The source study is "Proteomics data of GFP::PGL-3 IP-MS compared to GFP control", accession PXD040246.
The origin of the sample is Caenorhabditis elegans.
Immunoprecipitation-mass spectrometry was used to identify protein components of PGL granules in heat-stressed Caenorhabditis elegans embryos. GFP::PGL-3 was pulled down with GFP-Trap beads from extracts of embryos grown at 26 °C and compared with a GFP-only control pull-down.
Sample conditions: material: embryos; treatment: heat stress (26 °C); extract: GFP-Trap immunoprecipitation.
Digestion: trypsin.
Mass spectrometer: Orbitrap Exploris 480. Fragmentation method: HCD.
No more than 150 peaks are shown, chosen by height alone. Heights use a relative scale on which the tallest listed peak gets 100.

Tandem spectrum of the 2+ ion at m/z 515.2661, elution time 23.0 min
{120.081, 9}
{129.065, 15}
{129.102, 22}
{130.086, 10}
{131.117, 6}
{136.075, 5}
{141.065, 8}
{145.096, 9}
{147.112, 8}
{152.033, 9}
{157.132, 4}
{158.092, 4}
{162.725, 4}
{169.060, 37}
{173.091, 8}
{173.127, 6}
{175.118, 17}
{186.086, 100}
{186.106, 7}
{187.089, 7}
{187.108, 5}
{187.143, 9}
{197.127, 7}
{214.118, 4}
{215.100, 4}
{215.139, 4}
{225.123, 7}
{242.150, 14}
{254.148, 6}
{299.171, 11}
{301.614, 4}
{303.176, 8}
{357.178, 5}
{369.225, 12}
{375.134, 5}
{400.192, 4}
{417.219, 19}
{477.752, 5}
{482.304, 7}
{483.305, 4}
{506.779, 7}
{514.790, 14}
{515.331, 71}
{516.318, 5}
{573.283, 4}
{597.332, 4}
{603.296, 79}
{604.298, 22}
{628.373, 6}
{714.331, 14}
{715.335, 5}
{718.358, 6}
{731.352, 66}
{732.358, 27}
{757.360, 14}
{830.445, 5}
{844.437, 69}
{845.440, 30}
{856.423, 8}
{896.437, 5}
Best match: GQLQWNQR
Confidence: 0.99
Chemical formula: C44H68N16O13 | Calculated mass: 1028.5152 Da | Precursor mass error: +2.4 ppm | Explained intensity: 59% | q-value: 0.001 | Protein: SWI/SNF Subunit INI1 DNA binding domain-containing protein (snfc-5, Q21831) | Location: 313-320 | Protein's organism: Caenorhabditis elegans | Observed mass: 1028.518 Da
Assigned peaks: 158.09: a2 | 169.06: b2-NH3 | 175.12: y1 | 186.09: b2 | 187.09: b2 isotope | 242.15: internal QL | 299.17: b3 | 303.18: y2 | 400.19: y3-NH3 | 417.22: y3 | 603.30: y4 | 604.30: y4 isotope | 714.33: y5-NH3 | 715.34: y5-NH3 isotope | 731.35: y5 | 732.36: y5 isotope | 844.44: y6 | 845.44: y6 isotope